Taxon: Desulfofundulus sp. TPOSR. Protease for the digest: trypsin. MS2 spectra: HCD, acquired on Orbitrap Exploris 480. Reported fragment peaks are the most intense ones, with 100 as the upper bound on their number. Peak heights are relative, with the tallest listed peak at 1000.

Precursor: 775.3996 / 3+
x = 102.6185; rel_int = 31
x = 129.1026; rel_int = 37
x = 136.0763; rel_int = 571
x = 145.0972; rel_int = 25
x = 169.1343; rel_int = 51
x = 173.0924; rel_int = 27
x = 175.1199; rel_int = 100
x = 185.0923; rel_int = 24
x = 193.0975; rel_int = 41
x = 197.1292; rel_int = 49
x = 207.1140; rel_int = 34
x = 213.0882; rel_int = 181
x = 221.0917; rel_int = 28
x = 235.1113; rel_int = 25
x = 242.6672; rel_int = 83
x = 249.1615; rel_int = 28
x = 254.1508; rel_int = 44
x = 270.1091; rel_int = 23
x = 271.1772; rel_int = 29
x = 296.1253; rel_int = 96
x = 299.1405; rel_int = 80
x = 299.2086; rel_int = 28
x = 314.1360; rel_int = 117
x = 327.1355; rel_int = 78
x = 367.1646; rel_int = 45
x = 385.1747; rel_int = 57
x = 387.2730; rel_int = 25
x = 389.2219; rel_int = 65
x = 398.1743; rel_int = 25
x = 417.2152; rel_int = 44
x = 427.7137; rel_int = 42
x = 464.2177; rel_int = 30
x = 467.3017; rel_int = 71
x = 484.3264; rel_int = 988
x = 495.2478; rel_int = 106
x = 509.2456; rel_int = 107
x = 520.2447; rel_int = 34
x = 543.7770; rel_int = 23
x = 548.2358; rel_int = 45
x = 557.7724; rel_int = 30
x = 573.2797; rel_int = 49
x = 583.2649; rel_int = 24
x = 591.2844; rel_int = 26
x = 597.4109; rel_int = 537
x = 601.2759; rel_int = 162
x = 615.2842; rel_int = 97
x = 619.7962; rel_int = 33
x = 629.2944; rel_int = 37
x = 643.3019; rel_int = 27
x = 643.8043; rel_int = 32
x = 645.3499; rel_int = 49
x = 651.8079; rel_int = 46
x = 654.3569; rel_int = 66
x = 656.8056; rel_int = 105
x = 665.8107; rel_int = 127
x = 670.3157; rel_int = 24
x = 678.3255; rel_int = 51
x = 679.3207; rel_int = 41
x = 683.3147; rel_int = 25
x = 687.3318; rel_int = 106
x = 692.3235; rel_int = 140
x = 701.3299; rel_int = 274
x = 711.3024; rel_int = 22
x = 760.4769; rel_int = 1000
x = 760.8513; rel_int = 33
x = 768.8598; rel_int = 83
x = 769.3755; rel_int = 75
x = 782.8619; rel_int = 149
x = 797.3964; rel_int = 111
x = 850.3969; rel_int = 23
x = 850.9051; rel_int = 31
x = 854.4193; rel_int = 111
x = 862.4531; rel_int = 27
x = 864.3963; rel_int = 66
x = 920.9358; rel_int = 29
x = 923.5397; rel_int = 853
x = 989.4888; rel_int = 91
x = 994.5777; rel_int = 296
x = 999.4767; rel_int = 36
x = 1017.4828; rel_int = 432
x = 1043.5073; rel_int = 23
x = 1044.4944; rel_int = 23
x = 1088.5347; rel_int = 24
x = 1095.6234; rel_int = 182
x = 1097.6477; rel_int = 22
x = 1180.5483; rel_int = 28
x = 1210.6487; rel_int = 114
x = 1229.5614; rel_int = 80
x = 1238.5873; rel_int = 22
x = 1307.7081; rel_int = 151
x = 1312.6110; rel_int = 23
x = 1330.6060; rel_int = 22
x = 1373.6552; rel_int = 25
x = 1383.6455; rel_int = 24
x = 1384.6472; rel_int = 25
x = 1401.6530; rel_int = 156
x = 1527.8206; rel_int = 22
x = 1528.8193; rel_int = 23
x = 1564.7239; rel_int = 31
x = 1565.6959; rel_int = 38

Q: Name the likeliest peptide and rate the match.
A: YGKDHPVGYPDTAYYLPVIR [0.99]

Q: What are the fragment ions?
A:
760.4769: y6
484.3264: y4
923.5397: y7
136.0763: imm. Y
597.4109: y5
1017.4828: b9
994.5777: y8
701.3299: b13^2
1095.6234: y9
213.0882: internal PD
601.2759: b5
1401.6530: b13
1307.7081: y11
782.8619: b14^2
692.3235: b13-H2O^2
665.8107: b12^2
314.1360: internal PDT
1210.6487: y10
854.4193: b8
797.3964: b7
509.2456: b9^2
656.8056: b12-H2O^2
175.1199: y1
615.2842: b11^2
296.1253: internal PDT-H2O
989.4888: a9
242.6672: y4^2
299.1405: internal YY-CO
1229.5614: b11
327.1355: internal YY
467.3017: y4-NH3
654.3569: y11^2
864.3963: b15^2
385.1747: internal PDTA
169.1343: internal PV-CO
197.1292: internal PV
645.3499: y11-H2O^2
573.2797: a5
548.2358: internal PDTAY
254.1508: internal PVG
417.2152: internal PVGY
427.7137: b8^2
193.0975: a2
629.2944: internal PVGYPD
999.4767: b9-H2O
1564.7239: b14
557.7724: b10^2
464.2177: b4
271.1772: y2-NH3
920.9358: b16^2
299.2086: y5^2
221.0917: b2
862.4531: y15^2
173.0924: internal TA
398.1743: internal AYY
1384.6472: b13-H2O iso1
1373.6552: a13
387.2730: y3
145.0972: internal TA-CO
1383.6455: b13-H2O
185.0923: internal PD-CO
583.2649: b5-H2O
1312.6110: b12-H2O
1330.6060: b12
711.3024: internal PDTAYY

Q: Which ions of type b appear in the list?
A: b2, b4, b5, b7, b8, b9, b10, b11, b12, b13, b14, b15 and b16.

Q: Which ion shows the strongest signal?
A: The peak at m/z 760.4769 comes from y6, that is, the last 6 residues (YLPVIR), charge 1+.

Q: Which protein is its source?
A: CO-methylating acetyl-CoA synthase (SAMN02745219_00980, A0A1M6DN89, Desulfofundulus thermosubterraneus), residues 50 to 69.

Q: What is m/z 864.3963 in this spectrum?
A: The annotation at m/z 864.3963 is b15^2, which stands for the first 15 residues (YGKDHPVGYPDTAYY), charge 2+.